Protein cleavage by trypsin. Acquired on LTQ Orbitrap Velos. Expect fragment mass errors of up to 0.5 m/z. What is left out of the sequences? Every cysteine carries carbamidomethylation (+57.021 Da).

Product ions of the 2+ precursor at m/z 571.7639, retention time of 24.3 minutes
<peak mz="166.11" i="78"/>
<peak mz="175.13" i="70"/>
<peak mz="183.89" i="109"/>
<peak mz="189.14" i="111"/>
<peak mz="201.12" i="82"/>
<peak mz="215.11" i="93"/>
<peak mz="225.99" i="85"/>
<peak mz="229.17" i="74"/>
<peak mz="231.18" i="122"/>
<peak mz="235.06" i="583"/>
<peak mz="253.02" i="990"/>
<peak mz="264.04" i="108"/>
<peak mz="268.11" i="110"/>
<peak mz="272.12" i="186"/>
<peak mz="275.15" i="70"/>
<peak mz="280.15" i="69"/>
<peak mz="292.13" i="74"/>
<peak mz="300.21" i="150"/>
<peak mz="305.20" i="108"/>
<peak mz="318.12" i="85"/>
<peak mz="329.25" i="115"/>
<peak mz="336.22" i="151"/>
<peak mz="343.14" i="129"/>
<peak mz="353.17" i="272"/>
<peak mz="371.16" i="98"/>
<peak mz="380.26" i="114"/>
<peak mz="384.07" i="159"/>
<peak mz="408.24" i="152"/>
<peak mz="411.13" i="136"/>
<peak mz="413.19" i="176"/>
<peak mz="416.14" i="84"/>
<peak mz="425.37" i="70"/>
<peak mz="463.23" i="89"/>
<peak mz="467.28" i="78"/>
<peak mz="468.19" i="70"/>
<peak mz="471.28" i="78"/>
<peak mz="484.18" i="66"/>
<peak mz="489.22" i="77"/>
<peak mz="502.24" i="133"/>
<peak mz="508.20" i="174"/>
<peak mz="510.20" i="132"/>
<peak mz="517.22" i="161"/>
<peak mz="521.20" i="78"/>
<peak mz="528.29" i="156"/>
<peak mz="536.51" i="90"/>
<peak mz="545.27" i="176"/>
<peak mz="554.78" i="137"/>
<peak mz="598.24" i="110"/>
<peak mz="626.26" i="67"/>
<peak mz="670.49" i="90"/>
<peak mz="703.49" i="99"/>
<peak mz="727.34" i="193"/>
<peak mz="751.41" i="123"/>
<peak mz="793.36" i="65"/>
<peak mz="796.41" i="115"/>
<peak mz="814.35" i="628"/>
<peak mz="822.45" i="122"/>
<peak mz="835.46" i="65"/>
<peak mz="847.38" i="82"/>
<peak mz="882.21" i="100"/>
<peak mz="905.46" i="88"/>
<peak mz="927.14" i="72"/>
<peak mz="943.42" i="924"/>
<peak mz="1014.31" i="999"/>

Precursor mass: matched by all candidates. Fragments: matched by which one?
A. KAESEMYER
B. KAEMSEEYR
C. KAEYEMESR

Answer: A

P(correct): 0.99
Assignments: 175.13 = y1 +R, 467.28 = y3 +YE, 598.24 = y4 +M, 727.34 = y5 +E, 814.35 = y6 +S, 943.42 = y7 +E, 1014.31 = y8 +A, 329.25 = b3 +KAE, 416.14 = b4 +S, 545.27 = b5 +E, 528.29 = b5-17, 517.22 = a5